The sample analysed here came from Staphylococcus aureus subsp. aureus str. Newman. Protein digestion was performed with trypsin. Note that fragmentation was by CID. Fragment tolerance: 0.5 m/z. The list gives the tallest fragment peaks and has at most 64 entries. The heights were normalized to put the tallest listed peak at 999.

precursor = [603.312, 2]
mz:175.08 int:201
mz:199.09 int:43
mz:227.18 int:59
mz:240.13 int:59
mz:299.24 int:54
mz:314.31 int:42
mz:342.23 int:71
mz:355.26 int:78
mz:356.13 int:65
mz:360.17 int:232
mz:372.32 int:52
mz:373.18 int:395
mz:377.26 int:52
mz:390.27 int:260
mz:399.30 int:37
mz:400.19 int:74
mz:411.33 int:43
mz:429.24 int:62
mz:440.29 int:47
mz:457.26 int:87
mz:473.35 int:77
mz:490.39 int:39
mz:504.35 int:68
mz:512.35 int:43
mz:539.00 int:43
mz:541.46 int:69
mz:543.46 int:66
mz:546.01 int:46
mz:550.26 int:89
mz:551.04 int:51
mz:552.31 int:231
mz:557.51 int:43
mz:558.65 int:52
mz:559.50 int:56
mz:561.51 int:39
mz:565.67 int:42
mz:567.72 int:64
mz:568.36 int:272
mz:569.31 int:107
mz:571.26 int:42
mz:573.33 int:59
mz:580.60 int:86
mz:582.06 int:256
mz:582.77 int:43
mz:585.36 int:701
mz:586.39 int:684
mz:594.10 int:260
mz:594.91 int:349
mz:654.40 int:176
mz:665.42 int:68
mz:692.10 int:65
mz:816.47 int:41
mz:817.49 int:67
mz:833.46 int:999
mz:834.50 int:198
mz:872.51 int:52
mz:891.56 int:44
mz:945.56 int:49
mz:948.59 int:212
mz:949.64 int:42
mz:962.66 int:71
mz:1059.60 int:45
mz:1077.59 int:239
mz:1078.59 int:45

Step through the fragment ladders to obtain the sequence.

Precursor at m/z 603.312 and 2+, hence neutral mass 1204.609 Da.

y series from the C-terminal end, starting value H2O + H+ (19.018):
y? 552.31: +533.29 = residues not identified by this step
y? 665.42: +113.11 = L/I
y? 833.46: +168.04 = tentatively A + P, order unknown
y? 948.59: +115.13 = D
y? 1077.59: +129.00 = E
What remains between the final y ion and the whole peptide (MH+)? 128.03 = K/Q

b ladder from the N-terminus, baseline proton = 1.007:
b? 373.18: +372.17 = perhaps W + W
b? 654.40: +281.22 = residues not identified by this step
b? 817.49: +163.09 = Y
b? 945.56: +128.07 = K/Q
MH+ less water exceeds the last b ion by 242.05, corresponding to tentatively E + L/I, or K/Q + N, order unknown

These singly charged ions give only part of the sequence: (K/Q)ED{168.04}LY(K/Q){242.05}. L is written for L/I.

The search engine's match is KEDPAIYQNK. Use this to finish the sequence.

PA accounts for the 168.04 gap (calc. 168.090).
NK accounts for the 242.05 gap (calc. 242.138).
Its calculated mass is 1204.609 Da, and the precursor gives 1204.609.

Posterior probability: 99%
Ions assigned:
* 833.46 = y7
* 373.18 = b3
* 594.10 = parent-H2O(2+)
* 1077.59 = y9
* 552.31 = y4
* 948.59 = y8
* 834.50 = y7 iso1
* 654.40 = b6
* 355.26 = b3-H2O
* 665.42 = y5
* 817.49 = b7
* 240.13 = b2-H2O
* 372.32 = y3-NH3
* 945.56 = b8
* 1078.59 = y9 iso1
* 949.64 = y8 iso1
* 816.47 = y7-NH3